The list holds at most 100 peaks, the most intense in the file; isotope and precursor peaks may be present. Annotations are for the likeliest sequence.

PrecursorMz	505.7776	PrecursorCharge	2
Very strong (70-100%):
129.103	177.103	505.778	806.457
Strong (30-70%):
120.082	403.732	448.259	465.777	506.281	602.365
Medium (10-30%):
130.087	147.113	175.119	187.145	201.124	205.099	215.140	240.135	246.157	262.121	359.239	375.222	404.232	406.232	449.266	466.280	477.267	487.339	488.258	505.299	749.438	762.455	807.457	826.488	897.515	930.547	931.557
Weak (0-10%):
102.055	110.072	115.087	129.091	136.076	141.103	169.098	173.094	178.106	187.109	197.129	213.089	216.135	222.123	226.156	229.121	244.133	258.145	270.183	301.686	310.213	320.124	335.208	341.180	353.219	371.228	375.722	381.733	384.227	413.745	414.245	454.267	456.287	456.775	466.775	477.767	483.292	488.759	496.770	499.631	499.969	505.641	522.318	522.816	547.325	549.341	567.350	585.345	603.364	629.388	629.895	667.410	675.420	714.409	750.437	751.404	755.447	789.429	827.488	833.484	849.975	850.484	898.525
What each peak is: 120.082 [F immonium], 175.119 [y1], 177.103 [a2], 178.106 [a2+i], 205.099 [b2], 216.135 [int. DK-CO], 244.133 [int. DK], 246.157 [y2], 262.121 [b3], 301.686 [y5(2+)], 320.124 [int. GFD], 359.239 [y3], 375.222 [y6(2+)], 375.722 [y6(2+)+i], 403.732 [y7(2+)], 404.232 [y7(2+)+i], 477.267 [y8(2+)], 477.767 [y8(2+)+i], 487.339 [y4], 496.770 [p-H2O(2+)], 505.778 [p(2+)], 506.281 [p(2+)+i], 585.345 [y5-NH3], 602.365 [y5], 603.364 [y5+i], 749.438 [y6], 750.437 [y6+i], 789.429 [y7-NH3], 806.457 [y7], 807.457 [y7+i]
Peptide candidates:
- GFGFDKIAR (prob. 99%)
Mods: none
Formula: C47H71N13O12
Theoretical neutral mass: 1009.5345 Da
Precursor mass error: +6.1 ppm
Share of listed intensity explained: 49%
Bond coverage: 8 of 8
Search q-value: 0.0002
Protein: AsnC protein (DEACI_1966, A0A8S0WGX5)
Location: 78-86
Protein's organism: Acididesulfobacillus acetoxydans
Neutral mass: 1009.541 Da
Order taken from the database: none
Apparently also in the isolation window: EKITIPASKVPGFK (3+), giving 147.113 [y1], 258.145 [b2], 371.228 [b3], 448.259 [y4], 547.325 [y5], 675.420 [y6], 762.455 [y7], 930.547 [y9]

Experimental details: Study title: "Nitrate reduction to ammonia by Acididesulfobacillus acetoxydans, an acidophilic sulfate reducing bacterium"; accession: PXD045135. Sample organism: Acididesulfobacillus acetoxydans. Experimental condition: strain: DSM 29876; material: cells; medium: anoxic basal medium with glycerol and yeast extract; time: mid-exponential phase; treatment: sulfate as electron acceptor (20 mM sulfate). The digestion used trypsin. Acquisition details: instrument Orbitrap Exploris 480, fragmentation HCD.